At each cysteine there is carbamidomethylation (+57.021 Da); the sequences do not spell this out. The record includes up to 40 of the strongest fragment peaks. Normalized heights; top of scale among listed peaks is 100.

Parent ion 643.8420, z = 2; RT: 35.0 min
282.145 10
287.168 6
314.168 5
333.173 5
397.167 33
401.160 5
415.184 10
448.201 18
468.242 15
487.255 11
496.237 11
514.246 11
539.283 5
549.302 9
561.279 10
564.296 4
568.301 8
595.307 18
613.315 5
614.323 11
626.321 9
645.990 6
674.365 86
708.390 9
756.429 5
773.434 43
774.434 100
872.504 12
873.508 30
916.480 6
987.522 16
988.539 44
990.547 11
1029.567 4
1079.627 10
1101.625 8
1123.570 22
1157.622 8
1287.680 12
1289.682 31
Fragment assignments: y3 (333.173), y4 (448.201), y5 (561.279), y6 (674.365), y7 (773.434), y8 (872.504), y9 (987.522), y11 (1157.622), b4 (415.184), b5 (514.246), b6 (613.315), b3-H2O (282.145), b4-H2O (397.167), b5-H2O (496.237), b6-H2O (595.307), b7-H2O (708.390), int(DVV) (314.168)
Peptide matches:
  EGLDVVLLDADK: firm, 99%
Modified residues: none
Molecular formula: C56H95N13O21
Theoretical neutral mass: 1285.6765 Da
Share of listed intensity explained: 46%
Bonds covered: 8 of 11
Protein's organism: Periconia digitata
Residues whose order the peaks leave open: G2-L3, A10-K12

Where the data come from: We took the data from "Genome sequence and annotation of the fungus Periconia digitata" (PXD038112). The sample is from Periconia digitata. The sample: strain: Y3 (CNCM I-4278); material: mycelium. Proteins were proteolysed with trypsin. Spectra were acquired on timsTOF Pro.